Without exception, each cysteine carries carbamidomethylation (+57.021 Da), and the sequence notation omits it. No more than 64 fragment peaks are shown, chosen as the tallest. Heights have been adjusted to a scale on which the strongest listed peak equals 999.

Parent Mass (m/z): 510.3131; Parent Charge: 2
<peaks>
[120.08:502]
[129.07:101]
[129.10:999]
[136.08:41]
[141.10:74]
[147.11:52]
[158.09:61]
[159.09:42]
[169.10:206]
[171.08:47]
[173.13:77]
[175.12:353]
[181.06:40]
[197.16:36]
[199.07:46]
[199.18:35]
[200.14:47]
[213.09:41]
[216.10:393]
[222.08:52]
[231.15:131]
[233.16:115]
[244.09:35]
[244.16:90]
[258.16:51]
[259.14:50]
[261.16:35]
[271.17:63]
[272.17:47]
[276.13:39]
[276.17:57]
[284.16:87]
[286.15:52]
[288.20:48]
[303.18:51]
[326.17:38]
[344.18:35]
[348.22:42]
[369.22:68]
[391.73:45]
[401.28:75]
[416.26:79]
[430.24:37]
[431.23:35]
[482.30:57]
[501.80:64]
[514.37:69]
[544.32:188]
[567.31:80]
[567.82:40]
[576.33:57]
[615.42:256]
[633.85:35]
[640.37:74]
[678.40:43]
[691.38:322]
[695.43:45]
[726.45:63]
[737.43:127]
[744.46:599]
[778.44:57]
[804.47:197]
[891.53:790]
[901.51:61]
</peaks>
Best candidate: KFETLLLR 99%
Modifications: none | Molecular formula: C48H82N12O12 | Mass error: -5.8 ppm | Intensity explained: 40% | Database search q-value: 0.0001 | From protein: tRNA (cytosine(72)-C(5))-methyltransferase NSUN6 (Nsun6, Q7TS68) | Protein positions: 38-45 | Taxon: Mus musculus | Observed mass: 1018.612 Da | Residues whose order the peaks leave open: none
Interpreted peaks: y7+ at 891.53, y6+ at 744.46, imm(F) at 120.08, y1+ at 175.12, y5+ at 615.42, y3+ at 401.28, y4+ at 514.37, precursor-NH3++ at 501.80, y6-H2O+ at 726.45, y2-NH3+ at 271.17, y1-NH3+ at 158.09, b2+ at 276.17, b2-H2O+ at 258.16, b2-NH3+ at 259.14, y2+ at 288.20, internal-ETL-H2O at 326.17, internal-ETL at 344.18
Looks chimeric with: TNIFQIQR/2 at m/z 510.28, with b2+ at 216.10, y2+ at 303.18, y3+ at 416.26, y4+ at 544.32, y5+ at 691.38, y6+ at 804.47

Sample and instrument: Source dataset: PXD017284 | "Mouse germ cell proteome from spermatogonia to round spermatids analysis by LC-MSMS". The sample comes from Mus musculus. Experimental condition: material: male germ cells; fraction: fraction 5. Peptides were generated by digestion with trypsin. Setup: Q Exactive HF, HCD.